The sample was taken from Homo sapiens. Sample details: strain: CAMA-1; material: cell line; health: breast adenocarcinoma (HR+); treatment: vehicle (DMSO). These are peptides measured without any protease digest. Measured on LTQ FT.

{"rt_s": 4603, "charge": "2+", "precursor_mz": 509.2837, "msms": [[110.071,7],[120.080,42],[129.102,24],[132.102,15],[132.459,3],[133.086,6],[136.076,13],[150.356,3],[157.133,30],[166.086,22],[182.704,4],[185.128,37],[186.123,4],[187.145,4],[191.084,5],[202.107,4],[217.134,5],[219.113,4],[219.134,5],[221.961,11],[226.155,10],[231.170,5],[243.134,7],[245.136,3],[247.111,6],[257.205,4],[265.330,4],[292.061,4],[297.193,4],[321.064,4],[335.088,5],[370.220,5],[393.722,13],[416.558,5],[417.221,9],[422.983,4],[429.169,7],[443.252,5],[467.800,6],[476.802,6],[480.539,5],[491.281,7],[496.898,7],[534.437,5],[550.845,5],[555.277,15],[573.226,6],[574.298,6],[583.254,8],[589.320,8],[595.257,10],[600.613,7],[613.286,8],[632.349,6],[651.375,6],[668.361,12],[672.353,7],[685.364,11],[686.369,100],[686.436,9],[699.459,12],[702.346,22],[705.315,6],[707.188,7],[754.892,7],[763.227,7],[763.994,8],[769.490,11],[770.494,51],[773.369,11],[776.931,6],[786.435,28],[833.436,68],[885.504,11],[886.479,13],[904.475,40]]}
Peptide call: IAFPKAEEL
Probability correct: 0.99
Modified residues: none
Theoretical neutral mass: 1016.5542 Da
Protein: STAM-binding protein (STAMBP, O95630)
Location: 98-106
Species: Homo sapiens
Precursor neutral mass: 1016.553 Da
Order taken from the database: K5-E8
Labelled peaks: F immonium 120.080, y1 132.102, a2 157.133, b2 185.128, internal AF 219.113, internal PK 226.155, y2-H2O 243.134, internal PKA 297.193, y7++ 417.221, internal PKAEE 555.277, y5 589.320, y6-H2O 668.361, y6 686.369, y7 833.436, y8 904.475